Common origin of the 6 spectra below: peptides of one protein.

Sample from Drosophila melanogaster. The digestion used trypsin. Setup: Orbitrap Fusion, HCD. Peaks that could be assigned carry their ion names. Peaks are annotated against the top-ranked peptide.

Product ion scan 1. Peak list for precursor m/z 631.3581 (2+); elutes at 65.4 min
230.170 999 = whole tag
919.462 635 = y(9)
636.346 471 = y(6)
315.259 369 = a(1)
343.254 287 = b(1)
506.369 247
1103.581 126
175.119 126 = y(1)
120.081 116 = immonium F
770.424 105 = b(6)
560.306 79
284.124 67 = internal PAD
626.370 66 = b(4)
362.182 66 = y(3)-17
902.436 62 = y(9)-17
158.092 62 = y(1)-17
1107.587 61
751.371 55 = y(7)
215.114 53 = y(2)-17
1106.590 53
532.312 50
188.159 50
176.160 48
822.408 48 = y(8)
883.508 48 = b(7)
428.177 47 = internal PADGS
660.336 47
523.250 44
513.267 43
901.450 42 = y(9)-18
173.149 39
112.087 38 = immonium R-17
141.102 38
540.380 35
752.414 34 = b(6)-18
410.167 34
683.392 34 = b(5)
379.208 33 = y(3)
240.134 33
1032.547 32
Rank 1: (tmt)-IPADGSLFGR 0.99

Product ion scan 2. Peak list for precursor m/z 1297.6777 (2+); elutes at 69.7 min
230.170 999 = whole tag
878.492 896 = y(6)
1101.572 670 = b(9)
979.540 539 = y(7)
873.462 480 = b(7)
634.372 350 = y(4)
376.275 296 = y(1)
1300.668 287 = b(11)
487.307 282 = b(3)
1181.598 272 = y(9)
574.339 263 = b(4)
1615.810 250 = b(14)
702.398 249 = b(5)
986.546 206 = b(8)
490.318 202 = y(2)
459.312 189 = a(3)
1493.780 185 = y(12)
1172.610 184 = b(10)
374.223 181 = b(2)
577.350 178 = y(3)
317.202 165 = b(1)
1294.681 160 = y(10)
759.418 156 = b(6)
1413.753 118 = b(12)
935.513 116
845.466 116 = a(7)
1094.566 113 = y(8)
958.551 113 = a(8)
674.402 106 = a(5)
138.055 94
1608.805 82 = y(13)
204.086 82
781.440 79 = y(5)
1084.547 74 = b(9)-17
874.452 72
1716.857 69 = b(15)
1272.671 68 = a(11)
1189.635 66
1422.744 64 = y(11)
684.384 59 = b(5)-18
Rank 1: (tmt)-SGLSQGNIDAQLSDTPFGSNK(tmt) 0.99

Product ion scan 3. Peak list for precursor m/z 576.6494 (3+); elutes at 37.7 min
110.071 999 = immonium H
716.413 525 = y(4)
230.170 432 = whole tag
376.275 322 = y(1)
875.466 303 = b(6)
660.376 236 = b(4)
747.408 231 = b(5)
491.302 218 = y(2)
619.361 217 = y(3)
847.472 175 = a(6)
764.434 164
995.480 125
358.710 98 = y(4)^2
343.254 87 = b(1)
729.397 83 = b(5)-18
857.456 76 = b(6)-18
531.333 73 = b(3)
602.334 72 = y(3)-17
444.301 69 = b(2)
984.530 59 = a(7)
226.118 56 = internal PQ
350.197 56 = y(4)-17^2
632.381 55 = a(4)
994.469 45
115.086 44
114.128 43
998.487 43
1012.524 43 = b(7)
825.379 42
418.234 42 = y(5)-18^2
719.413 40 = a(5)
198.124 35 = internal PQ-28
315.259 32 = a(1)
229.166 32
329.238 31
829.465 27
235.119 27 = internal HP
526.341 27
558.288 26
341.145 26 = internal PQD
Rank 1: (tmt)-LTSESQHPQDK(tmt) 0.99

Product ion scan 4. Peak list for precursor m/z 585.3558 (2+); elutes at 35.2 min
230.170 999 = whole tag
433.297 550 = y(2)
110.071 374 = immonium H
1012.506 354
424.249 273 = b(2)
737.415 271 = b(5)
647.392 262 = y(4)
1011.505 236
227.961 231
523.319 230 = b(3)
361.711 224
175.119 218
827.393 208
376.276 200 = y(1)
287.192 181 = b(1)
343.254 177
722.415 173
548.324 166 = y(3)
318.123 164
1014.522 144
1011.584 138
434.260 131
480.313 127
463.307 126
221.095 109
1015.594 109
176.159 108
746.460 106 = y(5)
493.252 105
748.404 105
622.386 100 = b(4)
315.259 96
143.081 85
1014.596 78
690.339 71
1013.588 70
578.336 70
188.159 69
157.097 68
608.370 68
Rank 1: (tmt)-GHVVDGK(tmt) 0.99

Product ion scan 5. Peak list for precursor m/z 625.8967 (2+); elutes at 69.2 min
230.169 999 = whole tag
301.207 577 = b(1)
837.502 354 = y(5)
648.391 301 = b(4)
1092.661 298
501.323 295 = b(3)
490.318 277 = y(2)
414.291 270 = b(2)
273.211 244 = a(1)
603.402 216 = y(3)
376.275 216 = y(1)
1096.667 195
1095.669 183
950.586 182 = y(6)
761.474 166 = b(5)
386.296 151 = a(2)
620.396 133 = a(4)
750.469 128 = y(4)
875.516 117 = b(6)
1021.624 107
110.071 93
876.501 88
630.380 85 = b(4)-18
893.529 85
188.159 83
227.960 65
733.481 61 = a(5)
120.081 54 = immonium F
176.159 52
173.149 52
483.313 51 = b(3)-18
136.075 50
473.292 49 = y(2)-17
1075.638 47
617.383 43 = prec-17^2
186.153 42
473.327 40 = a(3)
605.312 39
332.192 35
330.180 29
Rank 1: (tmt)-AISFLNK(tmt) 0.99

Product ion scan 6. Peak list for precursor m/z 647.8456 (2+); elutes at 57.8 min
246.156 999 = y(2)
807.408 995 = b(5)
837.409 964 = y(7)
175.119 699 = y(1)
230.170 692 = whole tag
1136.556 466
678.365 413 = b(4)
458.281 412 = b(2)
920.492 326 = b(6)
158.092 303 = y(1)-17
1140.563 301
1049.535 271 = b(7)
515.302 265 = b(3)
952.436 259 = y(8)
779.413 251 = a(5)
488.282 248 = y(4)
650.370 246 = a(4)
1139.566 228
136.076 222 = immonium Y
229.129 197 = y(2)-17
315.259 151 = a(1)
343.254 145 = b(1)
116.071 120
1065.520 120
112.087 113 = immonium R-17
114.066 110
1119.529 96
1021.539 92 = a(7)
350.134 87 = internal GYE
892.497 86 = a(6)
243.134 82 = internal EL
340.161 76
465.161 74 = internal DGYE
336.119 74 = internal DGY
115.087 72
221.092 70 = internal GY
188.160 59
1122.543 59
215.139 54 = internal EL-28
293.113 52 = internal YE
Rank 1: (tmt)-LDGYELEAR 0.99

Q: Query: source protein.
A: Apolipophorins (apolpp, Q9V496).